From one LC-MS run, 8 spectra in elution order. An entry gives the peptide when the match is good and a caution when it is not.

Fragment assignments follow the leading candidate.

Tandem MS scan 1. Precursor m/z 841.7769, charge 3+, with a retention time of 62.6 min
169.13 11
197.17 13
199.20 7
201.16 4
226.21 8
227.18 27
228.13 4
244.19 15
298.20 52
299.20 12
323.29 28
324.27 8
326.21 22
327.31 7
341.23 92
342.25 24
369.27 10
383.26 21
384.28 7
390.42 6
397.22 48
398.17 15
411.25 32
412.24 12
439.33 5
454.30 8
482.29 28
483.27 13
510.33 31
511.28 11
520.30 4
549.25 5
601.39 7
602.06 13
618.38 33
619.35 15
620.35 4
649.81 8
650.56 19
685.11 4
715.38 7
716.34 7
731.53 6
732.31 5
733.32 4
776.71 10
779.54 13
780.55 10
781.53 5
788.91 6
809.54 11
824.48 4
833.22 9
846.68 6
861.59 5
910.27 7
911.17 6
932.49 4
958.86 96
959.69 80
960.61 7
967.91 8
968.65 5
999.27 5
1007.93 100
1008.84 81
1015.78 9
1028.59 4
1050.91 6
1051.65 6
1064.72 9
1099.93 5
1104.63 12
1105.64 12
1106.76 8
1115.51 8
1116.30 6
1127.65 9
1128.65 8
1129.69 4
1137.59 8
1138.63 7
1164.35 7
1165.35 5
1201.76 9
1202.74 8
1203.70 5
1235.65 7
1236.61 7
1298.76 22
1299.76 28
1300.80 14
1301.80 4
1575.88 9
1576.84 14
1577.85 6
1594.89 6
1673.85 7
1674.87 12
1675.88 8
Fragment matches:
y2 +PK 244.19
y3 +P 341.23
y4 +L 454.30
y7 +PEV 779.54
y7++ 390.42
y10 +PEV 1104.63
y11 +P 1201.76
y11++ 601.39
y12 +P 1298.76
y12++ 649.81
y14 +ES(ph) 1594.89
y15++ +P 846.68
y18++ +PPK 1007.93
y21+++ +EAI 776.71
b2 +VP 197.17
b3 +E 326.21
b4 +A 397.22
b5 +I 510.33
y2-H2O 226.21
y2-NH3 227.18
y3-H2O 323.29
y14-H2O++ 788.91
y15-H2O 1673.85
y15-NH3 1674.87
b11-H3PO4 1127.65
a2 169.13
a3 298.20
a4 369.27
a5 482.29
y17++ or y18-H3PO4++ 958.86
prec-H3PO4+++ 809.54
b4 13C 398.17
b5 13C 511.28
y11 13C 1202.74
y15-NH3 13C 1675.88
ID: VPEAIPPKPES(ph)PPPEVPEVLPPK
Certainty: good, 90%
Other possibilities: none in contention
Modified residues: phosphorylation on S11; Formula: C115H184N25O36P; Cleavages seen: 13 of 22

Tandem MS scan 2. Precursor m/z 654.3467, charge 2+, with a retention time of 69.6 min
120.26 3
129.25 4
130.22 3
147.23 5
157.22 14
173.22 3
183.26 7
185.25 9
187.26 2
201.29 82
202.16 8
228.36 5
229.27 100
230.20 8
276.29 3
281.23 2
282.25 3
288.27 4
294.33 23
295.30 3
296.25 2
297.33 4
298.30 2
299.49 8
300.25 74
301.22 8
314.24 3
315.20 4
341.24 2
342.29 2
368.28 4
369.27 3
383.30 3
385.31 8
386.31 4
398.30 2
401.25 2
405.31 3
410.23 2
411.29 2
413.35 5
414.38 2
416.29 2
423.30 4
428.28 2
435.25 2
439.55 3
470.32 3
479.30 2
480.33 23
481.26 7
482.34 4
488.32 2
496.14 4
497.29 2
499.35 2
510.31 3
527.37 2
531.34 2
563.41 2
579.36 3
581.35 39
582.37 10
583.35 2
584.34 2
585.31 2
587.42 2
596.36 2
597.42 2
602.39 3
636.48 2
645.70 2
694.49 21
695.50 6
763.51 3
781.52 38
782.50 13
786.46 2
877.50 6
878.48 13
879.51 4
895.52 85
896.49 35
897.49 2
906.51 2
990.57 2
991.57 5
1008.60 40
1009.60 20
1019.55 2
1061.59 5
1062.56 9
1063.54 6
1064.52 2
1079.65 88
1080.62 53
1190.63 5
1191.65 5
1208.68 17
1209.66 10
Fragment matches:
y1 +K 147.23
y2 +F 294.33
y3 +E 423.30
y4 +G 480.33
y5 +T 581.35
y6 +L 694.49
y7 +S 781.52
y8 +N 895.52
y9 +L 1008.60
y10 +A 1079.65
y11 +E 1208.68
b2 +VE 229.27
b3 +A 300.25
b4 +L 413.35
b5 +N 527.37
y1-H2O 129.25
y2-H2O 276.29
y3-H2O 405.31
y5-H2O 563.41
y7-H2O 763.51
y8-H2O 877.50
y8-NH3 878.48
y9-H2O 990.57
y9-NH3 991.57
y10-H2O 1061.59
y10-NH3 1062.56
y11-H2O 1190.63
b3-H2O 282.25
b5-NH3 510.31
b6-H2O 596.36
a2 201.29
a4 385.31
imm F 120.26
y4 13C 481.26
y5 13C 582.37
y6 13C 695.50
y7 13C 782.50
y8-NH3 13C 879.51
y8 13C 896.49
y9 13C 1009.60
y10-NH3 13C 1063.54
y10 13C 1080.62
y11 13C 1209.66
ID: VEALNSLTGEFK
Certainty: firm, 99%
Other possibilities: none in contention
Modified residues: none; Formula: C58H94N14O20; Cleavages seen: 11 of 11

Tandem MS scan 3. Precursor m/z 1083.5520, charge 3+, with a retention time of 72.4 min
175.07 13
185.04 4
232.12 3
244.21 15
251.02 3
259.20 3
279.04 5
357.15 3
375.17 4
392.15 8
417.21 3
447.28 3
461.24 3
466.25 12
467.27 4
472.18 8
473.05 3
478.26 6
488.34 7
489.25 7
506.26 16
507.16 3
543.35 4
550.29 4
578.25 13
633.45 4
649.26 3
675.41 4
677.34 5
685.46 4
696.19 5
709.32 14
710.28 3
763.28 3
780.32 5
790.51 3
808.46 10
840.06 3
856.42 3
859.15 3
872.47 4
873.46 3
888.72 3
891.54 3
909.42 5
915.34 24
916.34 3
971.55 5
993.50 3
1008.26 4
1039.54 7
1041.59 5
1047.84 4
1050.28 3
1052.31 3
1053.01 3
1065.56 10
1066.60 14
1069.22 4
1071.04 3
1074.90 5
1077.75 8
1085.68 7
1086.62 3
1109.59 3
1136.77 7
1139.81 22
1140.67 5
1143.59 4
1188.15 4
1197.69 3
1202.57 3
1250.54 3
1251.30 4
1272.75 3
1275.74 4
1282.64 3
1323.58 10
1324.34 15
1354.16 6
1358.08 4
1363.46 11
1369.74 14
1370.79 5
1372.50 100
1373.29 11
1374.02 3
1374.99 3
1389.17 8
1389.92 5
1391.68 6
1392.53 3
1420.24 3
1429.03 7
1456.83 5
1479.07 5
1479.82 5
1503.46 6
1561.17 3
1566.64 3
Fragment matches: none made
ID: unassigned

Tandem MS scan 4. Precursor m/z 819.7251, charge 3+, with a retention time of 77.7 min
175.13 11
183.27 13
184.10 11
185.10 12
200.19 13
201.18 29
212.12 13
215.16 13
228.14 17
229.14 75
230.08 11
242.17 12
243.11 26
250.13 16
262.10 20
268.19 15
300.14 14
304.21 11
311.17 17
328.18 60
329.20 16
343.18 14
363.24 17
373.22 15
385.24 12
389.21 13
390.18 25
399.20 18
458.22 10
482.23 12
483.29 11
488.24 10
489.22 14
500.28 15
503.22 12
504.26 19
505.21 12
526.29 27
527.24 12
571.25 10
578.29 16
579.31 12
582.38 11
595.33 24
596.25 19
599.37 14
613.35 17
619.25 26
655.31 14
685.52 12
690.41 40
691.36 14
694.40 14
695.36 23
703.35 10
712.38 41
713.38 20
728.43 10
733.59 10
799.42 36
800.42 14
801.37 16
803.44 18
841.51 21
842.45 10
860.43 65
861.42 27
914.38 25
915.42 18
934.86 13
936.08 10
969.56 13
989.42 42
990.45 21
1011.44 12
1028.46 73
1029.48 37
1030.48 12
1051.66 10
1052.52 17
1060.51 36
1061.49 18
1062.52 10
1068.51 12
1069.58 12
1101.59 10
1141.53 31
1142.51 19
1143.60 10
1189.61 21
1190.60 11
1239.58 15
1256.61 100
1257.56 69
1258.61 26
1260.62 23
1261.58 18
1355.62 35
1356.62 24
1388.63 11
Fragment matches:
y2 +CK 250.13
y3 +I 363.24
y4 +Y 526.29
y5 +E 655.31
y7 +SG 799.42
y8 +D 914.38
y9 +N 1028.46
y10 +I 1141.53
y11 +D 1256.61
y12 +V 1355.62
b2 +NN 229.14
b3 +V 328.18
b4 +A 399.20
b5 +T 500.28
b6 +L 613.35
y9-NH3 1011.44
b2-NH3 212.12
b3-NH3 311.17
b5-H2O 482.23
b6-H2O 595.33
b8-H2O 841.51
b7-H2O or y6-H2O 694.40
b7-NH3 or y6-NH3 695.36
y6 or b7 712.38
y4 13C 527.24
y7 13C 800.42
y8 13C 915.42
y9 13C 1029.48
y10 13C 1142.51
y11 13C 1257.56
y12 13C 1356.62
ID: NNVATLVFN[+0.9840]QVDINDSGEYICK
Certainty: speculative, 35%
Other possibilities: NNVATLVFNQVDIN[+0.9840]DSGEYICK - speculative, 30%; NNVATLVFNQVDINDSGEYICK via the M+1 peak - speculative, 15%; NNVATLVFNQ[+0.9840]VDINDSGEYICK - speculative, 10%

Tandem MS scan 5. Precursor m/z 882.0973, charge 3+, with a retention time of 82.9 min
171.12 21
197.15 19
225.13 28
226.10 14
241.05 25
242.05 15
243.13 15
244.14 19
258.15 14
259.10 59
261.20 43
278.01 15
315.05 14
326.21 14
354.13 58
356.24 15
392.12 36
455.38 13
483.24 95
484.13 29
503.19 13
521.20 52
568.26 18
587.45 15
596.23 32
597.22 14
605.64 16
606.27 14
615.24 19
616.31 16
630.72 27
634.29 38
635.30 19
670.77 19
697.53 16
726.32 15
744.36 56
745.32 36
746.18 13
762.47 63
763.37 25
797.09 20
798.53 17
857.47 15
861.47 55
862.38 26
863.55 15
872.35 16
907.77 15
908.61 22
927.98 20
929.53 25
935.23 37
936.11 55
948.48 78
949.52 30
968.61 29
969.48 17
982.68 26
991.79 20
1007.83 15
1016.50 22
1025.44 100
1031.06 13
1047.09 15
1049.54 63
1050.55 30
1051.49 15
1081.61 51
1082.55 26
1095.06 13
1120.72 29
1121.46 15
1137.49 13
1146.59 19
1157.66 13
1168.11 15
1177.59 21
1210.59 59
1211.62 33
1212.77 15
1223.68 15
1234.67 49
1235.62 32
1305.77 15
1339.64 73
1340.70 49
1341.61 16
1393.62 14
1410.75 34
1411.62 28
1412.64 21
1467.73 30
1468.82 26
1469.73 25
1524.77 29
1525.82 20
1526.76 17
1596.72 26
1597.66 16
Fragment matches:
y2 +NK 261.20
y3 +M 392.12
y4 +E 521.20
y5 +I 634.29
y6 +Q 762.47
y7 +V 861.47
y8 +S 948.48
y9 +T 1049.54
y10 +A 1120.72
y11 +G 1177.59
y12 +G 1234.67
y13 +A 1305.77
b10 1210.59
b11 +E 1339.64
b12 +A 1410.75
b13 +G 1467.73
b14 +G 1524.77
b15++ +A 798.53
y2-NH3 244.14
y4-H2O 503.19
y6-H2O 744.36
b2-H2O 225.13
b3-H2O 354.13
b4-H2O 483.24
b9-H2O 1081.61
b4-H2O 13C 484.13
y5 13C 635.30
y6 13C 763.37
y7 13C 862.38
y8 13C 949.52
y9 13C 1050.55
b10 13C 1211.62
y12 13C 1235.62
b11 13C 1340.70
b12 13C 1411.62
b13 13C 1468.82
b14 13C 1525.82
ID: ELEEISERLE(-h2o)EAGGATSVQIEMNK
Certainty: tentative, 40%
Other possibilities: ELEEISERLEE(-h2o)AGGATSVQIEMNK - speculative, 15%; ELE(-h2o)EISERLEEAGGATSVQIEMNK - speculative, 10%; ELEE(-h2o)ISERLEEAGGATSVQIEMNK - speculative, 10%

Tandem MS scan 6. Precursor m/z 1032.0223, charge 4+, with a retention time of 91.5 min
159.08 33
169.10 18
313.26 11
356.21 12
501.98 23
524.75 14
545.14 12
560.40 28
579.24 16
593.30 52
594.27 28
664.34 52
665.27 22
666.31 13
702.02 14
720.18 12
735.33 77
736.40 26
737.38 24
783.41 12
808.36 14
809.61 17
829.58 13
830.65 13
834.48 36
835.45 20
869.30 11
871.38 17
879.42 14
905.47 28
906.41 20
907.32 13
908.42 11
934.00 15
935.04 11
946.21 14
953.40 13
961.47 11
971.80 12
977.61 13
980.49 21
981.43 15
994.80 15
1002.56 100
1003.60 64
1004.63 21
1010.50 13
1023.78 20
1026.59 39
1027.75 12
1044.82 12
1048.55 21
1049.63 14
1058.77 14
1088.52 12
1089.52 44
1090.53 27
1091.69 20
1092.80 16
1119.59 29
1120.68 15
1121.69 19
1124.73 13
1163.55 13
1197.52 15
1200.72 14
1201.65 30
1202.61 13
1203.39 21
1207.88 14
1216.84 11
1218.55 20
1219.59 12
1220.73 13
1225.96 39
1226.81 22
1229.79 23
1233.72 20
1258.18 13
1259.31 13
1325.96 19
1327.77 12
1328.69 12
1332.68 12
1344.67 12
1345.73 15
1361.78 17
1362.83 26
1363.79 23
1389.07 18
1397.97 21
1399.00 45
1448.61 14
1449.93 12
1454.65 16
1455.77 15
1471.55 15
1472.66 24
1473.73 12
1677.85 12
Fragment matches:
y5 593.30
y6 +A 664.34
y7 +A 735.33
y8 +V 834.48
y9 +A 905.47
y10 +P 1002.56
y10++ 501.98
y11 +S 1089.52
y12 +E 1218.55
y15 +AAI 1473.73
y24++ 1225.96
b8 1088.52
b9 +L 1201.65
b19++ 1124.73
b21++ +PL 1229.79
b25++ 1397.97
b13-NH3 1472.66
b21-H2O++ 1220.73
y14++ or b12++ 702.02
imm W 159.08
y6 13C 665.27
y7 13C 736.40
y8 13C 835.45
y9 13C 906.41
y10 13C 1003.60
y11 13C 1090.53
b9 13C 1202.61
y12 13C 1219.59
ID: LPEEW(diox)SQWLGGSSWPGYVRPLPPAAIESPAVAAPAYSR
Certainty: speculative, 35%
Other possibilities: LPEEWSQW(diox)LGGSSWPGYVRPLPPAAIESPAVAAPAYSR - speculative, 35%; LPEEWSQWLGGSSW(diox)PGYVRPLPPAAIESPAVAAPAYSR - speculative, 10%

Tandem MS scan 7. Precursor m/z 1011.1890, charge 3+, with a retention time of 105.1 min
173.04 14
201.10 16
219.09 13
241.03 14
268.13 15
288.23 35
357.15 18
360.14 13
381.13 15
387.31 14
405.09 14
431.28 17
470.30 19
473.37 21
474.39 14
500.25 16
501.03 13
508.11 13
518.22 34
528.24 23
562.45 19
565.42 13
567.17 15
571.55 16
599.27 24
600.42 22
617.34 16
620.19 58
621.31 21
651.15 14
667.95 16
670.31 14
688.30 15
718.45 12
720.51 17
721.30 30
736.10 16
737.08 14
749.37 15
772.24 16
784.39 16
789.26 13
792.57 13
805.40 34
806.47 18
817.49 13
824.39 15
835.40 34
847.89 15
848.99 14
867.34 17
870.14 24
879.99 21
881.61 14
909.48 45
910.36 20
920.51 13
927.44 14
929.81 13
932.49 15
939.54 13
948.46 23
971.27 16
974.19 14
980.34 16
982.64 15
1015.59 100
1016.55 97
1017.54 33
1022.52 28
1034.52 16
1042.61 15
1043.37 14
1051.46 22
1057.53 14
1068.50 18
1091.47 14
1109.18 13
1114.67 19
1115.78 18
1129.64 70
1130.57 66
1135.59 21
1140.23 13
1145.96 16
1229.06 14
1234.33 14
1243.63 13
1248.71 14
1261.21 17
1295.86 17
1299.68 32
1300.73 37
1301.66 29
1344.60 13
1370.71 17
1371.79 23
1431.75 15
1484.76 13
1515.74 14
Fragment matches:
y2 +LR 288.23
y4 +TE 518.22
y5 +V 617.34
y6 +T 718.45
y7 +S 805.40
y9 +PI 1015.59
y10 +N 1129.64
y10++ 565.42
y12 +GL 1299.68
y13 +A 1370.71
y14 +N 1484.76
b2 +AF 219.09
b8 835.40
b9 +I 948.46
y4-H2O 500.25
b2-H2O 201.10
a9 920.51
y7 13C 806.47
ID: AFADAMEVIPSTLAENAGLNPISTVTELR via the M+1 peak
Certainty: fair, 75%
Other possibilities: AFADAMEVIPSTLAENAGLN(deam)PISTVTELR - speculative, 10%

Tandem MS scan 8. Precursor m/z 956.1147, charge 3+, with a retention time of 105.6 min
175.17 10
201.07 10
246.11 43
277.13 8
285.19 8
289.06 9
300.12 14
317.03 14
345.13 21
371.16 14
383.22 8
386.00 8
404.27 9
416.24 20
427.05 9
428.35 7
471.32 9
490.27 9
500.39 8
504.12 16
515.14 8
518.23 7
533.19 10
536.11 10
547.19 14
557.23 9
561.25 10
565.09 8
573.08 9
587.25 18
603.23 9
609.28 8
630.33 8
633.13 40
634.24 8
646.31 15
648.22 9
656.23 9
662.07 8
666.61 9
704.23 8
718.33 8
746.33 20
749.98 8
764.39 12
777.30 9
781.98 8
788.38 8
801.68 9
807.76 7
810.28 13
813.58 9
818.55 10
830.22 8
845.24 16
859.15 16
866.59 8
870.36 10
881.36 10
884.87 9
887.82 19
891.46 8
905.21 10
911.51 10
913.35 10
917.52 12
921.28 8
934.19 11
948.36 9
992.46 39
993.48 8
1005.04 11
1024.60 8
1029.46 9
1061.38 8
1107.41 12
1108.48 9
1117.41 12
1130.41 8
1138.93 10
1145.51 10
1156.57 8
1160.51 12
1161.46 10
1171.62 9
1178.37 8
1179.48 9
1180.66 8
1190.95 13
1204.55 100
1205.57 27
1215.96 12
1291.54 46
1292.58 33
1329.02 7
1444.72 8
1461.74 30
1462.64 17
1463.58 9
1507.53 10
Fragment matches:
y4 404.27
y5 +E 533.19
y6 +D 648.22
y7 +E 777.30
y9 +SQ 992.46
y10 +D 1107.41
y11 +P 1204.55
y12 +S 1291.54
y12++ 646.31
y14 +GL 1461.74
y21++ 1160.51
b2 +MN 246.11
b3 +V 345.13
b4 +A 416.24
b5 +M 547.19
b8 +PSW 917.52
b10 +FD 1179.48
y6-H2O 630.33
y9 13C 993.48
y10 13C 1108.48
b10 13C 1180.66
y11 13C 1205.57
ID: MNVAMPSWFDIIGLSPDSQEDESGIK
Certainty: firm, 99%
Other possibilities: none in contention
Modified residues: none; Formula: C125H192N30O43S2; Cleavages seen: 15 of 25

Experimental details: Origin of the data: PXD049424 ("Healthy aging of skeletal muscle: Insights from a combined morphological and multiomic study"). Sample species: Homo sapiens. The sample was digested using trypsin. The mass spectrometer used was Orbitrap Fusion Lumos, with HCD as the fragmentation method. The fragment scans are low resolution (about ±0.5 m/z).